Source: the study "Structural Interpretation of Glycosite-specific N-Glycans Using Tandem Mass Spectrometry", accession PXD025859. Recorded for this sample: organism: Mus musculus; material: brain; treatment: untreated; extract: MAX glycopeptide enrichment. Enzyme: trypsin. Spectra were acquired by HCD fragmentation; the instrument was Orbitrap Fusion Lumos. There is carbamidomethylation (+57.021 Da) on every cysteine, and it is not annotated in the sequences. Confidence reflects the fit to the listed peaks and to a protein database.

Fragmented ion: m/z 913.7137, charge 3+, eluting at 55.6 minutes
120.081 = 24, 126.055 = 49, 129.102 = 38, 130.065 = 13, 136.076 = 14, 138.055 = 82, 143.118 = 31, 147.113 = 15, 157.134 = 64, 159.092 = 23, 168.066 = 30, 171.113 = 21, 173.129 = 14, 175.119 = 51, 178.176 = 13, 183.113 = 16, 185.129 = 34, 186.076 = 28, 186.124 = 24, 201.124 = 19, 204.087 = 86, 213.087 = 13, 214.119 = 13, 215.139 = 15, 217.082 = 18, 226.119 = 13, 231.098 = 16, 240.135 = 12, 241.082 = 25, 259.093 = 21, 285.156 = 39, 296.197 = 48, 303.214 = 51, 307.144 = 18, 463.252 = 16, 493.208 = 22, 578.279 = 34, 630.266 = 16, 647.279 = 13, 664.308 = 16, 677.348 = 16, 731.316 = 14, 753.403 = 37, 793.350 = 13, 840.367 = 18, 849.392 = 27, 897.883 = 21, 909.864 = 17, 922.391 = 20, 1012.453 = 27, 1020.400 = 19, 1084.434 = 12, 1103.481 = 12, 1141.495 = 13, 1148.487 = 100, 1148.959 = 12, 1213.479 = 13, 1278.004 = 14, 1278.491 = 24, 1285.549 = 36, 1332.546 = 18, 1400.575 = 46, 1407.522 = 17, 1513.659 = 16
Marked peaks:
136.076: imm Y
157.134: a(2)+
175.119: y(1)+
185.129: b(2)+
647.279: y(5)-NH3+
664.308: y(5)+
793.350: y(6)+
840.367: y(13)++
897.883: y(14)++
922.391: y(7)+
1084.434: y(17)++
1148.487: y(9)+
1148.959: y(18)++
1213.479: y(19)++
1278.004: y(20)++
ID: ALEEEEEDDRPYDPEEEYNPDR
Probability correct: 0.99
Mods: none
Molecular formula: C114H163N29O50
Mass error: +3.3 ppm
Explained intensity: 25%
Bonds covered: 11 of 21
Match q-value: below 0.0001
Protein's organism: Mus musculus
Stretches of unproven order: A1-L2, E6-D8, R10-D13, P14-E15, Y18-D21